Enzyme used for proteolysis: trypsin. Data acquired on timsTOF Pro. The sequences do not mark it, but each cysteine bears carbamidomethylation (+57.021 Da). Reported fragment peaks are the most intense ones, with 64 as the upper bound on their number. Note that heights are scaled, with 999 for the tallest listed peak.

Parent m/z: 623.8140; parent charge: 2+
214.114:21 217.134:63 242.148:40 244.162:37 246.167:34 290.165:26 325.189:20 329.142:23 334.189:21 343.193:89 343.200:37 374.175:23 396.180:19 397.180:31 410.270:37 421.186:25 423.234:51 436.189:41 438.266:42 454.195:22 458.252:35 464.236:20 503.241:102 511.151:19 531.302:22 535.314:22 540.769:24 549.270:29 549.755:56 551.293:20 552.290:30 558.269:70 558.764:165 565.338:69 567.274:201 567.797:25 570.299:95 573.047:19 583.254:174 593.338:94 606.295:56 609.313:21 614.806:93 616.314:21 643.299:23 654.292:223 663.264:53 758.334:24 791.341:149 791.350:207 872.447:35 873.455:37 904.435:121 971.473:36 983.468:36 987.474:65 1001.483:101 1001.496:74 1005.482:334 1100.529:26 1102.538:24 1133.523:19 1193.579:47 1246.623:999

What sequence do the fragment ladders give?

Given a precursor m/z of 623.8140 and a charge of 2+, the neutral mass equals 1245.613 Da.

In the y series, reading runs from the C-terminus and begins at water plus a proton (19.018):
y? 436.189: +417.171 = a gap, not read here
y? 583.254: +147.065 = F
y? 654.292: +71.038 = A
y? 791.350: +137.058 = H
y? 904.435: +113.085 = L/I
y? 1005.482: +101.047 = T
y? 1133.523: +128.041 = Q
Intact peptide (MH+) less the final y ion: 113.10 = L/I

From a start of one proton (1.007), the b ions read from the N-terminal end:
b2 242.148: +241.141 = tentatively L/I + Q, order unknown
b3 343.200: +101.052 = T
b5 593.338: +250.138 = tentatively H + L/I, order unknown
b? 971.473: +378.135 = a gap, not read here
b? 1100.529: +129.056 = E
Last b -> MH+ - H2O (whole peptide): 128.08 = K

From b 971.473, y 436.189 and the neutral mass: 160.03 = C(+57.02)

IQTIHAFCEK is the matched peptide, and its calculated mass is 1245.618 Da. Caveat: nothing in these steps tells L from I.

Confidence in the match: 99%
Fragment ions: 242.15: b2; 325.19: b3-H2O; 343.20: b3; 396.18: y6²⁺; 423.23: TIHA internal; 436.19: y3; 438.27: b4-H2O; 503.24: y8²⁺; 558.27: y9-H2O²⁺; 558.76: y9-NH3²⁺; 567.27: y9²⁺; 583.25: y4; 593.34: b5; 614.81: precursor-H2O²⁺; 654.29: y5; 791.35: y6; 904.44: y7; 971.47: b8; 987.47: y8-H2O; 1005.48: y8; 1100.53: b9; 1133.52: y9; 1246.62: precursor